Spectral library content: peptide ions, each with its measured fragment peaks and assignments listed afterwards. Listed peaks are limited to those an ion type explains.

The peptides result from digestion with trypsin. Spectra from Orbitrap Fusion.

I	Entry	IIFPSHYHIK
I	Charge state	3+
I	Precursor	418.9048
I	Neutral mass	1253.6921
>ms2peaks
120.08 = 41 = Imm-F; 129.10 = 23 = y1-H2O; 130.09 = 14 = y1-NH3; 136.08 = 5 = Imm-Y; 147.11 = 24 = y1;
157.10 = 3 = int PS-CO; 185.09 = 5 = int PS; 199.18 = 64 = a2; 217.13 = 12 = int FP-CO; 223.15 = 2 = int HI-CO;
225.10 = 2 = int SH; 227.18 = 13 = b2; 233.16 = 27 = int IF-CO; 242.19 = 3 = y2-H2O; 245.13 = 7 = int FP;
251.15 = 5 = int HI; 260.20 = 13 = y2; 261.16 = 7 = int IF; 301.13 = 7 = int HY; 322.15 = 3 = int PSH;
349.19 = 15 = y5²⁺; 383.70 = 6 = y6-H2O²⁺; 388.16 = 4 = int SHY; 392.71 = 15 = y6²⁺; 397.26 = 15 = y3;
414.21 = 5 = int YHI; 432.23 = 12 = y7-H2O²⁺; 441.23 = 100 = y7²⁺; 469.22 = 2 = int FPSH; 485.21 = 6 = int PSHY;
505.76 = 7 = y8-H2O²⁺; 514.77 = 45 = y8²⁺; 525.22 = 7 = int SHYH; 560.32 = 18 = y4; 571.31 = 2 = y9²⁺;
622.27 = 16 = int PSHYH; 697.38 = 18 = y5; 735.36 = 22 = int PSHYHI; 784.41 = 38 = y6; 881.46 = 49 = y7
Assignment confidence: 0.99

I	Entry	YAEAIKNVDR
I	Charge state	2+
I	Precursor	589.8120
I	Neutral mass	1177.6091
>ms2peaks
136.08 = 37 = Imm-Y; 158.09 = 2 = y1-NH3; 173.09 = 4 = int AE-CO; 175.12 = 48 = y1; 201.09 = 17 = int AE;
207.11 = 54 = a2; 235.11 = 64 = b2; 242.19 = 2 = int IK; 272.12 = 11 = int AEA; 290.15 = 5 = y2;
314.17 = 2 = int EAI; 316.18 = 4 = y5²⁺; 336.15 = 3 = a3; 346.14 = 2 = b3-H2O; 364.15 = 43 = b3;
372.72 = 5 = y6²⁺; 385.21 = 5 = int AEAI; 389.21 = 8 = y3; 407.19 = 5 = a4; 408.24 = 25 = y7²⁺;
435.19 = 51 = b4; 457.24 = 4 = int KNVD; 463.76 = 29 = y8-H2O²⁺; 472.76 = 62 = y8²⁺; 486.23 = 3 = y4-NH3;
503.26 = 51 = y4; 508.28 = 67 = y9²⁺; 520.28 = 13 = a5; 530.26 = 2 = b5-H2O; 548.27 = 9 = b5;
580.81 = 12 = precursor-H2O²⁺; 581.30 = 20 = precursor-NH3²⁺; 614.33 = 4 = y5-NH3; 631.35 = 100 = y5; 727.41 = 3 = y6-NH3;
744.43 = 61 = y6; 798.45 = 3 = y7-NH3; 815.47 = 63 = y7; 889.47 = 3 = b8; 926.50 = 4 = y8-H2O;
927.49 = 4 = y8-NH3; 944.51 = 50 = y8; 1004.50 = 13 = b9; 1015.55 = 11 = y9
Assignment confidence: 0.99